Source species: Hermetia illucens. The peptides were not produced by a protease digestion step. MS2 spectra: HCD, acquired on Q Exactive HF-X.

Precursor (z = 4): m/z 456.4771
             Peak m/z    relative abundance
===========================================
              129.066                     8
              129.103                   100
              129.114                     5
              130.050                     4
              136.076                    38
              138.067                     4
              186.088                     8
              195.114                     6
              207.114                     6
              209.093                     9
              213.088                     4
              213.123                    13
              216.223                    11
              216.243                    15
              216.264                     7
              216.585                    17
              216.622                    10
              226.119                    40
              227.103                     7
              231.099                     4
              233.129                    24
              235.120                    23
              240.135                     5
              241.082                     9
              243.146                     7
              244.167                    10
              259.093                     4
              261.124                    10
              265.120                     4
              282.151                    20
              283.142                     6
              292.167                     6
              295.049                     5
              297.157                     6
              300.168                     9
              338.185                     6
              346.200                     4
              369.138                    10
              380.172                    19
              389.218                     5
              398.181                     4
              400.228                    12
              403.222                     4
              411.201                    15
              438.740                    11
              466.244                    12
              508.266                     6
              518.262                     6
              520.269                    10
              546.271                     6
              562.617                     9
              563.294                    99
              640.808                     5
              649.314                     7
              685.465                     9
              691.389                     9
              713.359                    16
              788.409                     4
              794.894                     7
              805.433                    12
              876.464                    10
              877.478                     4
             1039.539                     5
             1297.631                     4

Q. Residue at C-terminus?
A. Y = tyrosine.

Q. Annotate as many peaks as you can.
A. y2 +RY = 338.185, y3 +Q = 466.244, y4 +P = 563.294, y4++ = 282.151, y5 +K = 691.389, y5++ = 346.200, y6 +N = 805.433, y6++ = 403.222, y7 +A = 876.464, y7++ = 438.740, y8 +Y = 1039.539, y8++ = 520.269, y10 +EE = 1297.631, y10++ = 649.314, y11++ +K = 713.359, y12++ +Y = 794.894, y13+++ +P = 562.617, b2 +HP = 235.120, b3 +Y = 398.181, y4-NH3 = 546.271, y6-NH3 = 788.409, y10-NH3++ = 640.808, b3-H2O = 380.172, b4-H2O = 508.266, internal-AN = 186.088, internal-PQ = 226.119, internal-EE-CO = 231.099, internal-PY-CO = 233.129, internal-EE-H2O = 241.082, internal-NK = 243.146, internal-EE = 259.093, internal-PY = 261.124, internal-YK = 292.167, internal-PYK = 389.218, internal-PYKE = 518.262, R immonium = 129.114, Y immonium = 136.076

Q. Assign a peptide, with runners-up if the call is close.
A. HPYKEEYANKPQRY (0.99)

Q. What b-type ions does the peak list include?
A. b2 and b3.

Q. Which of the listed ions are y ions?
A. y2, y3, y4, y5, y6, y7, y8, y10, y11, y12 and y13.

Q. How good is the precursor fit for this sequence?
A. The m/z should be 456.4772 in theory, so the error is -0.3 ppm.

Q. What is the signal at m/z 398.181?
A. Peak at m/z 398.181, assigned b3: the first 3 residues (HPY), charge 1+.